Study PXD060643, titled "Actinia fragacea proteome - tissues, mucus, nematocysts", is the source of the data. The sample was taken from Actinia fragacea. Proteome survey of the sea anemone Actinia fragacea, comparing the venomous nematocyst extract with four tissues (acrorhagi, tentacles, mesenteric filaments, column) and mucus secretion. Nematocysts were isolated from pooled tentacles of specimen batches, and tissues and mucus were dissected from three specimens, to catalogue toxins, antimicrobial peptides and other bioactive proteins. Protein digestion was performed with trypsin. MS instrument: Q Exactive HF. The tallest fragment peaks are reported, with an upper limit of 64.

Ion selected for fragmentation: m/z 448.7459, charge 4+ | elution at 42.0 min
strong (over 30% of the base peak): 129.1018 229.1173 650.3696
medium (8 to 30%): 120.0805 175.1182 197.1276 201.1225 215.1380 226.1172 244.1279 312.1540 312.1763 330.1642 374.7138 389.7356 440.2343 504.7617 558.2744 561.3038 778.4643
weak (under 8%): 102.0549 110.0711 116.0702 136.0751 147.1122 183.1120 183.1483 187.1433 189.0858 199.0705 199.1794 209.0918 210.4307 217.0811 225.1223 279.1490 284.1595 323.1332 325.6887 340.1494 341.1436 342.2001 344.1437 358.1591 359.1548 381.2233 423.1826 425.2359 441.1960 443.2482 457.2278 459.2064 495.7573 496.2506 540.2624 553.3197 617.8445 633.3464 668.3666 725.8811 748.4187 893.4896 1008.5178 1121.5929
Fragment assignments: 102.0549 (imm. E), 110.0711 (imm. H), 175.1182 (y1), 187.1433 (TL-CO internal), 189.0858 (DT-CO internal), 197.1276 (TL-H2O internal), 199.0705 (DT-H2O internal), 201.1225 (a2), 215.1380 (TL internal), 217.0811 (DT internal), 229.1173 (b2), 244.1279 (DK internal), 312.1540 (LDT-H2O internal), 312.1763 (y2), 325.6887 (y5^2), 330.1642 (LDT internal), 340.1494 (ELD-H2O internal), 342.2001 (b3), 344.1437 (LDD internal), 358.1591 (ELD internal), 359.1548 (DDK internal), 381.2233 (y6-NH3^2), 389.7356 (y6^2), 440.2343 (y3), 443.2482 (LDTL internal), 457.2278 (b4), 459.2064 (ELDT internal), 495.7573 (y8-H2O^2), 496.2506 (y8-NH3^2), 504.7617 (y8^2), 540.2624 (b5-H2O), 553.3197 (y4), 558.2744 (b5), 561.3038 (y9^2), 617.8445 (y10^2), 633.3464 (y5-NH3), 650.3696 (y5), 668.3666 (y11^2), 725.8811 (y12^2), 778.4643 (y6), 893.4896 (y7), 1008.5178 (y8), 1121.5929 (y9)
Likeliest peptide: VELDTLLDDKPIQHR
Estimated probability: 99%
Molecular formula: C78H130N22O26; Mass error: +1.0 ppm; Bonds covered: 13 of 14; Observed mass: 1790.954 Da; Peptide ends: one end was not made by the enzyme; Residues whose order the peaks leave open: V1-E2